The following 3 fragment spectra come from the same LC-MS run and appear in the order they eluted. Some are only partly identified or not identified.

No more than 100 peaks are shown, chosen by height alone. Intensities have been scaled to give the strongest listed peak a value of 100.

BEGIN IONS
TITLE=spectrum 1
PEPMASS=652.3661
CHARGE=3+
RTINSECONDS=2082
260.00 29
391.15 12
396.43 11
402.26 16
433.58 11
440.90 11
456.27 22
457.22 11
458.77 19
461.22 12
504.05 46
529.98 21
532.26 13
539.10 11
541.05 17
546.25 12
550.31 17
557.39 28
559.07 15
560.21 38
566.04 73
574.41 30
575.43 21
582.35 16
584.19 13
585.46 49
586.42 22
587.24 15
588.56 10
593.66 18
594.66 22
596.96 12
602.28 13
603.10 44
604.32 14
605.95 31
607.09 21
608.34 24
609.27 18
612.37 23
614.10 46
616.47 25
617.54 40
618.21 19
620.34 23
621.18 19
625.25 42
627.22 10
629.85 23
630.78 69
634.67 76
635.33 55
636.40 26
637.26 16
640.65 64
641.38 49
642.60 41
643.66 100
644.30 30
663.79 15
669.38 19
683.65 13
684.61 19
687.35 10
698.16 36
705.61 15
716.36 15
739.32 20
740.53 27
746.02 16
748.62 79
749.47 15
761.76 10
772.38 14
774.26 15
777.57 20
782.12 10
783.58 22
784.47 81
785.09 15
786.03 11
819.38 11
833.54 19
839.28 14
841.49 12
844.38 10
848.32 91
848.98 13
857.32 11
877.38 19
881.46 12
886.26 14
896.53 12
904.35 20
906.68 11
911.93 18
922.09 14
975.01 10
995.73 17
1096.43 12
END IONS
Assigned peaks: 461.22 = y4 | 574.41 = y5 | 687.35 = y6 | 698.16 = y13++ | 748.62 = y14++ | 848.32 = y16++ | 260.00 = b2 | 560.21 = b5 | 634.67 = b12++ | 566.04 = b11++ or y16+++ | 669.38 = y12++ or y6-H2O
Proposed sequence: MQKATGQLGQSHLLSQVK selected as M+1
P(correct): 99%
Modifications: none | Theoretical neutral mass: 1953.0466 Da | Explained intensity: 20%

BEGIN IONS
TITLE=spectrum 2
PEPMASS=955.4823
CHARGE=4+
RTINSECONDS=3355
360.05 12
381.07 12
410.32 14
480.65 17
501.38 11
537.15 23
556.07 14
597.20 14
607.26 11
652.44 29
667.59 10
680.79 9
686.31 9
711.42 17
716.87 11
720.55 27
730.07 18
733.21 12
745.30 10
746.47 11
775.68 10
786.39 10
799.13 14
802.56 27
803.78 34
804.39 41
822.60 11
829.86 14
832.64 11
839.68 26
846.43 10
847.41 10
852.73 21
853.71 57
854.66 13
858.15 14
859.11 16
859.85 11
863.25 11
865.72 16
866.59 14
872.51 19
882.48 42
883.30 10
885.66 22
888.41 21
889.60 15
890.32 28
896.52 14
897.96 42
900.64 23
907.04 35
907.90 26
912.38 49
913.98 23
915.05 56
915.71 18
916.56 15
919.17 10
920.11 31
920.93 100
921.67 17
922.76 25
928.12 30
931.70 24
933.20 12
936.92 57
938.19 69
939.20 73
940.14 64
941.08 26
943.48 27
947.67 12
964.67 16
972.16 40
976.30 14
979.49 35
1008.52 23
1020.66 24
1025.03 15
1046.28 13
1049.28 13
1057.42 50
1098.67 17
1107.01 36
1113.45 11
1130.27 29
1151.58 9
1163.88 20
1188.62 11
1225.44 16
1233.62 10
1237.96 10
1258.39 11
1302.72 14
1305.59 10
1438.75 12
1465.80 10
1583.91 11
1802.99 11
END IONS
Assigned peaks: 912.38 = y9 | 972.16 = y19++ | 686.31 = y20+++ | 1057.42 = y21++ | 1107.01 = y22++ | 1163.88 = y23++ | 1258.39 = y25++ | 1583.91 = y32++ | 846.43 = b8 | 746.47 = b15++ | 804.39 = b16++ | 853.71 = b17++ | 936.92 = b28+++ | 360.05 = y4 or y7++ | 652.44 = b6 or b13++
Proposed sequence: LLATRPHGLISGSGMDVGLPDGQM[Oxidation]GNSEVGHMNLGAGR selected as M+1
P(correct): 65%
Could also be: LLATRPHGLISGSGMDVGLPDGQMGNSEVGHM[Oxidation]NLGAGR selected as M+1 - 15%; LLATRPHGLISGSGMDVGLPDGQM[Oxidation]GN[Deamidated]SEVGHMNLGAGR - 5%; other - 15%

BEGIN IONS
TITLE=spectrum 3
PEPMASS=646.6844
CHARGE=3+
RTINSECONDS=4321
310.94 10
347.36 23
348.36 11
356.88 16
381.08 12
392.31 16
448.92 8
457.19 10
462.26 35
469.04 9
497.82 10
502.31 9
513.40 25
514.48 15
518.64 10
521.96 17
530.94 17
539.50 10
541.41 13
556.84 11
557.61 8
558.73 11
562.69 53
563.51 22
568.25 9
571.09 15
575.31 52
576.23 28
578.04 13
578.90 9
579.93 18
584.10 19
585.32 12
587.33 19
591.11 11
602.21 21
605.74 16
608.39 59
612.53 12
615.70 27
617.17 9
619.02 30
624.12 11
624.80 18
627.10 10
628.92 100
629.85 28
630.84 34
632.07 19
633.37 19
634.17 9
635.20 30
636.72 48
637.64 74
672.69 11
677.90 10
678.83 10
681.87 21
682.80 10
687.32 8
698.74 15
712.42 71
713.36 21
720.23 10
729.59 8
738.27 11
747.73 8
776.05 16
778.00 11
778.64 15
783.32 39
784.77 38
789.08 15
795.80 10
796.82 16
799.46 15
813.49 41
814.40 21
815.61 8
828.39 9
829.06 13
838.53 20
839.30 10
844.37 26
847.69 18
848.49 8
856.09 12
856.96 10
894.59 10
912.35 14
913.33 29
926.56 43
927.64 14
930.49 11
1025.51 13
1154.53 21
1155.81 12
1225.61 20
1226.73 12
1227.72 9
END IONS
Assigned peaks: 347.36 = y3 | 462.26 = y4 | 575.31 = y5 | 712.42 = y6 | 783.32 = y7 | 562.69 = y10++ | 608.39 = y16+++ | 813.49 = b7 | 926.56 = b8 | 1025.51 = b9 | 513.40 = b9++ | 578.04 = b10++ | 1225.61 = b11 | 681.87 = b12++ | 713.36 = y6 M+1 | 814.40 = b7 M+1 | 927.64 = b8 M+1 | 1226.73 = b11 M+1
Proposed sequence: DIERLADLVEAHLDTAR selected as M+1
P(correct): 99%
Modifications: none | Theoretical neutral mass: 1936.0014 Da | Explained intensity: 29%

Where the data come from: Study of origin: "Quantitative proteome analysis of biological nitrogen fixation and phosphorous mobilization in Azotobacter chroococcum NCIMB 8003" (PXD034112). Label-free quantitative proteomics of the free-living diazotroph Azotobacter chroococcum grown under nitrogen-fixing (diazotrophic) and/or phosphorus-mobilizing conditions. Cells were sampled at matched growth and consumption rates to compare proteome changes between conditions. The dataset was later reanalysed to test how statistical methods affect functional enrichment. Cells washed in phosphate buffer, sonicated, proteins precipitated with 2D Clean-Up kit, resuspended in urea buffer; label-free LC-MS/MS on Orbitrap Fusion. Experimental condition: organism: Azotobacter chroococcum; strain: NCIMB 8003; material: cells. Protein cleavage by trypsin. The spectra come from Orbitrap Fusion, and fragmentation was by CID. Fragment m/z values are accurate only to about 0.5.